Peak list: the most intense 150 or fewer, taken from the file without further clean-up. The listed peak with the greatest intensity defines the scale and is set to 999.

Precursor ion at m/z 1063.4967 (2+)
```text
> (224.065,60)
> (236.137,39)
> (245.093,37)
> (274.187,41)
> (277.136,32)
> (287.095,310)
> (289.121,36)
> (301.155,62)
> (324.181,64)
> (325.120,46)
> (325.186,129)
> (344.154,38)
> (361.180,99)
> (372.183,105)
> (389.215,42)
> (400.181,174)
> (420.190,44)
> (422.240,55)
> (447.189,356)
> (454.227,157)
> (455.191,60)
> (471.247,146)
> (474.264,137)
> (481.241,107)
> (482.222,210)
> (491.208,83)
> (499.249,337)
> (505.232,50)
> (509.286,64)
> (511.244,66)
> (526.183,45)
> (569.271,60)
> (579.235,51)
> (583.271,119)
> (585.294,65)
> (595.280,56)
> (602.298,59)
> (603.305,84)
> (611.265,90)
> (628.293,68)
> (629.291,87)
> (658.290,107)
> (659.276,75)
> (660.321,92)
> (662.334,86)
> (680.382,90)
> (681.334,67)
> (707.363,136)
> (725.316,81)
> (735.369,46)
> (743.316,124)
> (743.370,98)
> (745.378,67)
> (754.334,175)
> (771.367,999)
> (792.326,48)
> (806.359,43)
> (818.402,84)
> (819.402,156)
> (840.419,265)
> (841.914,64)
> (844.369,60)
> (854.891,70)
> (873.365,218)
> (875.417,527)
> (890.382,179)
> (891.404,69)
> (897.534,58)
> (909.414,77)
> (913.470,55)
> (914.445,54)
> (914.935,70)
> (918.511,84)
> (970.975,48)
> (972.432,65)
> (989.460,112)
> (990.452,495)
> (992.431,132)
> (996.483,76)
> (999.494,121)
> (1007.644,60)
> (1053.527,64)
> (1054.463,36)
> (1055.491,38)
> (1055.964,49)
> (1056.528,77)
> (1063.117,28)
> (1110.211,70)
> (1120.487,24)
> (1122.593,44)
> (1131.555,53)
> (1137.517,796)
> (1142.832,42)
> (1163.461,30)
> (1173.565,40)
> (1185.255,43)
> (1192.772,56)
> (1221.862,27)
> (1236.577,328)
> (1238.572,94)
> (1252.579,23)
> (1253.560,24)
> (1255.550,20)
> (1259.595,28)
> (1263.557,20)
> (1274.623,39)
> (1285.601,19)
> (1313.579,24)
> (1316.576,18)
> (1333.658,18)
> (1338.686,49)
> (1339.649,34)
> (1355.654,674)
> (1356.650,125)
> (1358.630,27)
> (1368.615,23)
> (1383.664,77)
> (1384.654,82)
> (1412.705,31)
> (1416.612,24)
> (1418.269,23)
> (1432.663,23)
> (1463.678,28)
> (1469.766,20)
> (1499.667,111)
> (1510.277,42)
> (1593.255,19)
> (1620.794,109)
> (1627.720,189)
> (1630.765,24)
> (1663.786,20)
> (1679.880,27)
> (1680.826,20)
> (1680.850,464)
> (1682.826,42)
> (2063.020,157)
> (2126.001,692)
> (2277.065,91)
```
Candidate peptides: {"DGNLVEDFVFDGGTGEIADR": 0.90}
Error: +8.9 ppm
Protein: L-2-hydroxyglutarate dehydrogenase, mitochondrial (L2hgdh, Q91YP0)
Location: 413-432
Taxon: Mus musculus
Order taken from the database: D1-N3, G13-T14, A18-R20
Fragment annotation: 287.095: b3 | 344.154: y3-NH3 | 361.180: y3 | 400.181: b4 | 474.264: y4 | 481.241: b5-H2O | 482.222: b5-NH3 | 491.208: internal-VEDF | 499.249: b5 | 569.271: y11(2+) | 585.294: y5-H2O | 603.305: y5 | 611.265: b6-NH3 | 628.293: b6 | 660.321: y6 | 725.316: b7-H2O | 743.316: b7 | 743.370: y7-H2O | 818.402: y8 | 854.891: y16-H2O(2+) | 873.365: b8-NH3 | 875.417: y9 | 890.382: b8 | 972.432: b9-NH3 | 989.460: b9 | 990.452: y10 | 1054.463: parent-H2O(2+) | 1120.487: y11-NH3 | 1137.517: y11 | 1236.577: y12 | 1383.664: y13 | 1627.720: y15

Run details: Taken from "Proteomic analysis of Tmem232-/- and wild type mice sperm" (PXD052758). This sample is of Mus musculus origin. Sample conditions: material: sperm from caudal epididymis; time: 8 weeks old; multiplexed genotypes: Tmem232 knockout and wild type. Protease used: trypsin. Spectra were acquired on timsTOF Pro. Fragment m/z values are singly charged equivalents where a charge could be assigned, and as recorded otherwise.